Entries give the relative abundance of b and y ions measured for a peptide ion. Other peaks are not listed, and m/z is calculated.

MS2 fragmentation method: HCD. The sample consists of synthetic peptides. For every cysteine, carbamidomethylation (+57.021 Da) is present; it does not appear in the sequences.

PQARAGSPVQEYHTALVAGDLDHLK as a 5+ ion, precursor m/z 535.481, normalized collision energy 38
147.113	622	y1
226.119	283	b2
260.197	204	y2
297.156	83	b3
313.187	132	y5++
334.677	222	b7++
370.701	111	y6++
383.204	347	b8++
397.256	421	y3
399.211	188	y7++
432.738	177	b9++
434.730	122	y8++
474.569	352	b13+++
496.767	329	b10++
508.251	441	b14+++
512.283	406	y4
518.275	400	y14+++
531.930	311	b15+++
561.289	406	b11++
561.290	406	y15+++
625.367	394	y5
642.820	126	b12++
645.334	67	b19+++
668.347	479	b7
669.350	171	y18+++
698.360	91	y19+++
711.350	138	b13++
761.873	244	b14++
797.392	999	b15++
797.415	999	y7
853.934	209	b16++
864.469	179	b9
868.452	481	y8
967.521	84	y9
1284.633	106	b12

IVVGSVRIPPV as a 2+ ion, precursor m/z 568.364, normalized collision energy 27
118.086	16	y1
213.160	710	b2
215.139	62	y2
312.192	472	y3
312.228	71	b3
356.229	14	b7++
369.250	23	b4
384.242	7	y7++
412.771	26	b8++
425.276	32	y4
456.282	14	b5
461.298	36	b9++
462.287	137	y9++
509.824	17	b10++
511.821	22	y10++
555.350	6	b6
581.377	47	y5
680.445	59	y6
711.451	80	b7
767.477	94	y7
824.499	688	y8
921.588	9	b9
923.567	999	y9
1022.636	50	y10

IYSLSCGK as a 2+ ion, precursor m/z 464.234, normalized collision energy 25
147.113	3	y1
204.134	12	y2
277.155	212	b2
326.160	2	y6++
364.187	30	b3
407.692	21	y7++
451.197	104	y4
564.281	78	y5
651.313	999	y6
814.376	286	y7

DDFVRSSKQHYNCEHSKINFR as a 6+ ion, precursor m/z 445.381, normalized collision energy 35
175.119	999	y1
231.061	205	b2
275.161	26	y4++
301.172	153	y7+++
322.187	534	y2
339.208	60	y5++
382.724	301	y6++
397.529	73	y9+++
435.544	25	y10+++
436.230	721	y3
451.254	478	y7++
455.218	87	b11+++
489.898	71	y11+++
493.232	32	b12+++
515.775	61	y8++
535.584	325	y12+++
549.314	455	y4
595.790	135	y9++
600.791	32	b10++
652.812	195	y10++
677.409	126	y5
734.344	133	y11++
764.441	184	y6
802.873	33	y12++
901.500	43	y7

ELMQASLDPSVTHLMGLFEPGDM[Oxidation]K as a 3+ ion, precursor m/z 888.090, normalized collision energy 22
147.113	23	y1
243.134	340	b2
294.148	92	y2
374.174	170	b3
502.233	156	b4
563.249	216	y5
573.270	365	b5
660.302	146	b6
692.292	77	y6
705.340	41	b13++
773.386	99	b7
827.402	75	b15++
855.913	81	b16++
945.442	604	y17++
985.466	257	b9
1001.984	422	y18++
1009.466	61	y9
1045.500	999	y19++
1081.019	759	y20++
1145.048	254	y21++
1210.568	176	y22++

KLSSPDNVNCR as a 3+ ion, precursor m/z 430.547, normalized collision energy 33
175.119	300	y1
242.186	65	b2
274.634	20	y4++
329.218	63	b3
335.150	243	y2
416.250	262	b4
449.193	999	y3
513.303	21	b5
548.261	188	y4
628.330	249	b6
662.304	118	y5
742.373	218	b7
777.331	29	y6

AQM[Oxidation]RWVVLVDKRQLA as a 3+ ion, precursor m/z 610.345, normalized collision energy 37
200.103	116	b2
203.139	19	y2
252.123	6	b4++
308.200	122	y5++
345.163	144	b5++
365.714	70	y6++
394.697	128	b6++
415.248	91	y7++
444.231	46	b7++
471.790	93	y8++
487.299	130	y4
500.773	9	b8++
503.239	74	b4
521.324	31	y9++
570.859	8	y10++
615.394	999	y5
689.319	159	b5
730.421	610	y6
741.949	12	y12++
749.919	10	b12++
788.387	333	b6
815.466	28	y13++
829.489	479	y7
879.496	10	y14++
887.456	279	b7
942.573	407	y8
1000.540	91	b8
1041.641	170	y9
1140.710	16	y10
1214.635	11	b10

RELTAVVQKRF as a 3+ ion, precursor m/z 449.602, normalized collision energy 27
166.086	677	y1
322.187	88	y2
339.208	156	y5++
385.232	214	b7++
388.742	84	y6++
449.261	794	b8++
500.283	131	b4
571.320	999	b5
578.341	761	y4
670.388	668	b6
677.409	594	y5
769.457	127	b7
776.478	124	y6